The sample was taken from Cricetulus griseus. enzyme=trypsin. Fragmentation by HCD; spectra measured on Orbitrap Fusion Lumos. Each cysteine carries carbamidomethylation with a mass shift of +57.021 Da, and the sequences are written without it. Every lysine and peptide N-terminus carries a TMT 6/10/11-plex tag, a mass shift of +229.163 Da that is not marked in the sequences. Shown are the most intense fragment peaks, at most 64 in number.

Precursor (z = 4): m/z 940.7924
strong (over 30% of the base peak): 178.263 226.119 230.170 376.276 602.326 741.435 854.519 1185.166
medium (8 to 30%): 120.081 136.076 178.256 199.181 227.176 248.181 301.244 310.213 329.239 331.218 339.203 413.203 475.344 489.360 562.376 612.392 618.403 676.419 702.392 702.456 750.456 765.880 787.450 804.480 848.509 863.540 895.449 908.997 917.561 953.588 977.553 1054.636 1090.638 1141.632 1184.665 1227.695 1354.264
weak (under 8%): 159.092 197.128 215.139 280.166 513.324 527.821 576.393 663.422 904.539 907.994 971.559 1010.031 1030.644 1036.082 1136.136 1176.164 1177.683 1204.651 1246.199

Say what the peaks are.
230.170	tag ion
301.244	a1
329.239	b1
339.203	int PQL
376.276	y1
413.203	int PSVE
489.360	y2
513.324	b3
612.392	b4
618.403	y3
741.435	b5
848.509	y5
854.519	b6
953.588	b7
971.559	y12(2+)
977.553	y6
1036.082	y13(2+)
1054.636	b8
1090.638	y7
1136.136	y15(2+)
1184.665	y16(2+)
1185.166	y16(2+) 13C
1227.695	y8

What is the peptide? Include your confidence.
  VPSVEIVTPQLPTVEVEKEHLEMVEIK | 99%

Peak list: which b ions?
b1, b3, b4, b5, b6, b7 and b8.

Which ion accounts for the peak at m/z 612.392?
The annotation at m/z 612.392 is b4, which stands for the first 4 residues (VPSV), charge 1+.

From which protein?
Periaxin (Prx, A0A9J7GGT5), residues 850 to 876; it is shared, with other genes numbering 1.

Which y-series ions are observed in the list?
y1, y2, y3, y5, y6, y7, y8, y12, y13, y15 and y16.